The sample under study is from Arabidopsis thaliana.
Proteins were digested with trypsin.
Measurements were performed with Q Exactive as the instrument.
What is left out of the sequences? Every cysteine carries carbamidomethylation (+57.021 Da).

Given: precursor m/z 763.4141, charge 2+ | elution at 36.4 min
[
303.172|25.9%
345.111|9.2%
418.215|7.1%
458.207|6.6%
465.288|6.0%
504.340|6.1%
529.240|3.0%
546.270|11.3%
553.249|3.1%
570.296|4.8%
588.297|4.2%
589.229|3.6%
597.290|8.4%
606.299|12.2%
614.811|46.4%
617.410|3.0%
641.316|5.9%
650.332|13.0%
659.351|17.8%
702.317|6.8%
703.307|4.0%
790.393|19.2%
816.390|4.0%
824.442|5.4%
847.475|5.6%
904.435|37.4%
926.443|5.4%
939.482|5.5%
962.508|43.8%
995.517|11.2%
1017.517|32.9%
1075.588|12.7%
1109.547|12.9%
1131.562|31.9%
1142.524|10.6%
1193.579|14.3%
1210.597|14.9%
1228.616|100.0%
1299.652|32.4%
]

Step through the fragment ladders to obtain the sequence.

The neutral mass of the precursor (m/z 763.4141, 2+) is 1524.814 Da.

y series (read from the C-terminus; start 19.018, water plus a proton):
y ion 546.270: +527.252 = a stretch that the mass alone does not identify
y ion 659.351: +113.081 = L/I
y ion 790.393: +131.042 = M
y ion 904.435: +114.042 = N
y ion 1017.517: +113.082 = L/I
y ion 1131.562: +114.045 = N
y ion 1228.616: +97.054 = P
y ion 1299.652: +71.036 = A
Step from the last y ion to MH+: 226.17 = tentatively L/I + L/I

These singly charged ions give only part of the sequence: {226.17}APNLNML{527.252}. Read L as L or I.

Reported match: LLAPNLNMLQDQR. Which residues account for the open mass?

226.17: LL, 226.168 by calculation
527.252: QDQR, 527.245 by calculation
The whole peptide comes to 1524.808 Da, against 1524.814 measured.

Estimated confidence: 0.99
Assignments: 546.27 [y_4], 659.35 [y_5 +L], 790.39 [y_6 +M], 904.44 [y_7 +N], 1017.52 [y_8 +L], 1131.56 [y_9 +N], 1228.62 [y_10 +P], 614.81 [y_10++], 1299.65 [y_11 +A], 650.33 [y_11++], 529.24 [y_4-NH3], 1210.60 [y_10-H2O], 606.30 [y_10-NH3++]